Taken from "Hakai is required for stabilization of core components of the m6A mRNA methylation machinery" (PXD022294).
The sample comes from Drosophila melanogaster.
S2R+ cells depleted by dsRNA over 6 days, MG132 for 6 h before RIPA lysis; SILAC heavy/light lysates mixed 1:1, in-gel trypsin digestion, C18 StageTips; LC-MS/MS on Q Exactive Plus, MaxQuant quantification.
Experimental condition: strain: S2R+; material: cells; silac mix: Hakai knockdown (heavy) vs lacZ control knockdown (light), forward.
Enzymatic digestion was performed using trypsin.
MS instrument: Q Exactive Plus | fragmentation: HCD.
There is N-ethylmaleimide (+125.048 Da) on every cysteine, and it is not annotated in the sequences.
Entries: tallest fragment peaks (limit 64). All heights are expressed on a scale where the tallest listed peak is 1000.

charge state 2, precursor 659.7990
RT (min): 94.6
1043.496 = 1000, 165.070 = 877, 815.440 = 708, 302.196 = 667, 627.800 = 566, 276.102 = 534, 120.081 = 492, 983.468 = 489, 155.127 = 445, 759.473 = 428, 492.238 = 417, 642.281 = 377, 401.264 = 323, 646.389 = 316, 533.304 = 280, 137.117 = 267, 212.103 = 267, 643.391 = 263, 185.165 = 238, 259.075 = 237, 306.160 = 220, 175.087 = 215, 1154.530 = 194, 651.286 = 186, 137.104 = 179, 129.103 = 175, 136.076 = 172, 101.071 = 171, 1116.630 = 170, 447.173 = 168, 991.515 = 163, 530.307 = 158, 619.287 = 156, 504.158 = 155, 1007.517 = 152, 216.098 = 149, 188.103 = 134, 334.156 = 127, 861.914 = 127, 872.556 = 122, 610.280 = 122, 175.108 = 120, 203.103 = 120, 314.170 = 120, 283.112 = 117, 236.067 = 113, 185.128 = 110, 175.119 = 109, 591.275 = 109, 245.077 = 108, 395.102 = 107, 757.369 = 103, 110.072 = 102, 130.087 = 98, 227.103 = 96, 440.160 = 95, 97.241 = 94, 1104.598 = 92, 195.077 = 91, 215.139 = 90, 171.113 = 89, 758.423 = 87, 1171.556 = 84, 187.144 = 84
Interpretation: M(ox)QCGDLEVFK(+8)
Reliability: 99%
Competing matches: none close
PTMs: oxidation on M1 and a heavy SILAC label on K10 | Formula: C50[13C]6H87N11[15N]2O19S2 | Calculated monoisotopic mass: 1317.5825 Da | Error: +0.7 ppm | Matched intensity: 46% | Cleavages seen: 9 of 9 | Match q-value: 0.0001 | Protein: Eukaryotic translation initiation factor 3 subunit L (eIF3l, Q9VTU4) | Residues: 373-382 | Organism: Drosophila melanogaster
Peak labels: y1 = 155.127, y2 = 302.196, y3 = 401.264, y4 = 530.307, y5 = 643.391, y6 = 758.423, y7 = 815.440, y8 = 1043.496, y9 = 1171.556, b2 = 276.102, b3 = 504.158, y1-H2O = 137.117, y9-NH3 = 1154.530, b2-CH4SO = 212.103, b2-NH3 = 259.075, b3-CH4SO = 440.160, precursor-CH4SO++ = 627.800, precursor-NH3++ = 651.286, imm. Q = 101.071, imm. F = 120.081